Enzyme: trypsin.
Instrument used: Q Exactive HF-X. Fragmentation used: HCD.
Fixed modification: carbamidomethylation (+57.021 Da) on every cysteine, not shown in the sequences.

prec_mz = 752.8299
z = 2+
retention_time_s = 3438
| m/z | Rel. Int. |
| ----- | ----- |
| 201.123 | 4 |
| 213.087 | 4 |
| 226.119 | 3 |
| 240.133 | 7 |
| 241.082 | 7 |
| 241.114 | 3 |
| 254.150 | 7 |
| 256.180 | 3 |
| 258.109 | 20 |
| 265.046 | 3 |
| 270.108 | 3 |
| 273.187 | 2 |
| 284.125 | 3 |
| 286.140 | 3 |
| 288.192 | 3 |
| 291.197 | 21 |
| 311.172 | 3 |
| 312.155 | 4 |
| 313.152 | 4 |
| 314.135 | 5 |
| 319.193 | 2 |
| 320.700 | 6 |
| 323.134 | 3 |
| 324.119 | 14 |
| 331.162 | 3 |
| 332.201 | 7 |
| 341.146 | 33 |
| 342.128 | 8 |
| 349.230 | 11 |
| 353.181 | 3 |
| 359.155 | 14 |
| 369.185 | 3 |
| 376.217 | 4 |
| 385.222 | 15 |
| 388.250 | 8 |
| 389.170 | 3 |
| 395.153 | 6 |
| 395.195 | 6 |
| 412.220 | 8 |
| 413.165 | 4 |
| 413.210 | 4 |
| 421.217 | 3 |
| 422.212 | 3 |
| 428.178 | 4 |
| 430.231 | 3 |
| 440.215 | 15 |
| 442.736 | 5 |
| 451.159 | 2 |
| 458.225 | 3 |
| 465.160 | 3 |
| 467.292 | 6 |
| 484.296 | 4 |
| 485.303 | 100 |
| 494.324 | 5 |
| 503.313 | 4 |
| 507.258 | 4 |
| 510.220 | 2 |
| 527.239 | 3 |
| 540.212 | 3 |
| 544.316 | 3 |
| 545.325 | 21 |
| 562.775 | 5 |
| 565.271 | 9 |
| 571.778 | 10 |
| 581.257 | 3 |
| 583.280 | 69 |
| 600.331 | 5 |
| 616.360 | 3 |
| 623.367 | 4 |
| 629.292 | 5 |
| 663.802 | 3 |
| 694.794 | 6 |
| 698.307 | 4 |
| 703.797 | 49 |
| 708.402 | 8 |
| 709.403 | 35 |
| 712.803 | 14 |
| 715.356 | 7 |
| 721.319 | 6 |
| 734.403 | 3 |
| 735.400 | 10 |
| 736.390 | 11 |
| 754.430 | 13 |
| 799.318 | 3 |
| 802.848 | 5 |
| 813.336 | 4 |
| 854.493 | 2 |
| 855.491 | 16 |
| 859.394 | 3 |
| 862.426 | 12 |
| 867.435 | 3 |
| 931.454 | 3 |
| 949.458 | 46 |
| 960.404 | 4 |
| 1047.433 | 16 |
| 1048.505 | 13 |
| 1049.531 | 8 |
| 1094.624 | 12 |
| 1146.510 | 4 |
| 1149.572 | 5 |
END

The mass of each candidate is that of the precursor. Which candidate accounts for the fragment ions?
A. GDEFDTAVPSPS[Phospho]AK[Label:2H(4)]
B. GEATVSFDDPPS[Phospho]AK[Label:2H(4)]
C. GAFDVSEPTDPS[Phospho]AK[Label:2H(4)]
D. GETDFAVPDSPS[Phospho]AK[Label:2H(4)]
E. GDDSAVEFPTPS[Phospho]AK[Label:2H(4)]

GEATVSFDDPPS[Phospho]AK[Label:2H(4)], option B. Looking at matched b and y ions, we get 1 for A, 10 for B, 1 for C, 1 for D and 1 for E.

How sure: 99%
Identified fragments:
int(TV): 201.123
int(DP): 213.087
b3: 258.109
y3-H3PO4: 291.197
a4: 331.162
b4-H2O: 341.146
b4: 359.155
y4-H3PO4: 388.250
y3: 389.170
a5: 430.231
b5-H2O: 440.215
b5: 458.225
int(SFDD): 465.160
y5-H3PO4: 485.303
y5-H2O: 565.271
y5: 583.280
y6-H3PO4: 600.331
y6: 698.307
y7-H3PO4: 715.356
y7: 813.336
y8-H3PO4: 862.426
y9-H3PO4: 949.458
y8: 960.404
y9: 1047.433
y10: 1146.510
y11-H3PO4: 1149.572